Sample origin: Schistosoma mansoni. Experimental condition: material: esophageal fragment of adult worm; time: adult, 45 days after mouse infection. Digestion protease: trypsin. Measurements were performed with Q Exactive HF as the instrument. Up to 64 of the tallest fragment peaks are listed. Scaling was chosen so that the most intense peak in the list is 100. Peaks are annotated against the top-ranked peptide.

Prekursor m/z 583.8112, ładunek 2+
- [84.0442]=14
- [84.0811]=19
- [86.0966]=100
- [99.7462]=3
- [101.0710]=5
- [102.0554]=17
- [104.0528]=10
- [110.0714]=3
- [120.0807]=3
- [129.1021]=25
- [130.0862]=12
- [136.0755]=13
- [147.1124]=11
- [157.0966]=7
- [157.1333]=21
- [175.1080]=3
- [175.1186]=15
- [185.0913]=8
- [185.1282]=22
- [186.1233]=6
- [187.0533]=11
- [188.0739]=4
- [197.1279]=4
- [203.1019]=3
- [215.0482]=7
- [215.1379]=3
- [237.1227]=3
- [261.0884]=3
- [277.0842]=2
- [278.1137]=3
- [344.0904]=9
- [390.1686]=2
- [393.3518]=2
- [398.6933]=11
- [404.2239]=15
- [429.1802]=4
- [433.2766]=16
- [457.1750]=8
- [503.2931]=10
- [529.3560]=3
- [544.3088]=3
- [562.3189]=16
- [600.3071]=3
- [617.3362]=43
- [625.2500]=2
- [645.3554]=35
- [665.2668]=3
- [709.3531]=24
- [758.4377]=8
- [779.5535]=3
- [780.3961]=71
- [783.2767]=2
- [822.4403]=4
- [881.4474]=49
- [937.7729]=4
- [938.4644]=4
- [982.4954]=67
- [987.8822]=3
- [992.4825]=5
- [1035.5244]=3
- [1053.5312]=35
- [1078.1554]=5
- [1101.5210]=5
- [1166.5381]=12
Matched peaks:
175.1186 y1 +R
404.2239 y3 +QT
503.2931 y4 +V
617.3362 y5 +N
780.3961 y6 +Y
881.4474 y7 +T
982.4954 y8 +T
1053.5312 y9 +A
185.1282 b2 +IA
600.3071 y5-NH3
1035.5244 y9-H2O
157.1333 a2
175.1080 int(TT-CO)
185.0913 int(TT-H2O)
203.1019 int(TT)
278.1137 int(YN)
84.0442 imm(Q-NH3)
86.0966 imm(L/I)
101.0710 imm(Q)
136.0755 imm(Y)
Likeliest peptide: IATTYNVQTR, 99%
Theoretical neutral mass: 1165.6091 Da
Intensity explained: 59%
Cleavages seen: 8 of 9
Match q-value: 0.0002
Neutral mass: 1165.608 Da